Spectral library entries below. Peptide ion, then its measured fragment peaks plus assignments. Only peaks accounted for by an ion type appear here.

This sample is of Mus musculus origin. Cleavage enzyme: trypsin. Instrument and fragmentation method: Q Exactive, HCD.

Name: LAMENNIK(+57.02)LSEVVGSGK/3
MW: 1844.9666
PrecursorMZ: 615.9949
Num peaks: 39
129.102 361 y(1)-H2O
130.086 148 y(1)-NH3
147.112 207 y(1)
157.133 999 a(2)
171.149 195 internal VV-CO
175.089 115 internal AM-CO
185.128 646 b(2)
186.123 251 y(2)-H2O
199.143 120 internal VV
201.122 71 internal LS
203.084 84 internal AM
204.134 306 y(2)
226.081 69 internal EN-H2O
229.093 202 internal NN
233.095 135 internal ME-CO
244.092 76 internal EN
261.089 168 internal ME
291.166 248 y(3)
330.176 83 y(4)-H2O
340.123 64 internal ENN-H2O
342.175 71 internal NNI
348.187 796 y(4)
358.134 101 internal ENN
375.131 101 internal MEN
447.254 435 y(5)
489.175 221 internal MENN
530.803 128 y(10)(2+)
546.323 198 y(6)
675.364 111 y(7)
701.388 205 y(13)(2+)
756.901 116 y(14)-H2O(2+)
762.397 637 y(8)
765.905 208 y(14)(2+)
831.427 306 y(15)(2+)
831.928 368 y(15)(2+) 13C
866.947 241 y(16)(2+)
875.481 593 y(9)
1060.596 613 y(10)
1173.677 127 y(11)
Assignment confidence: 90%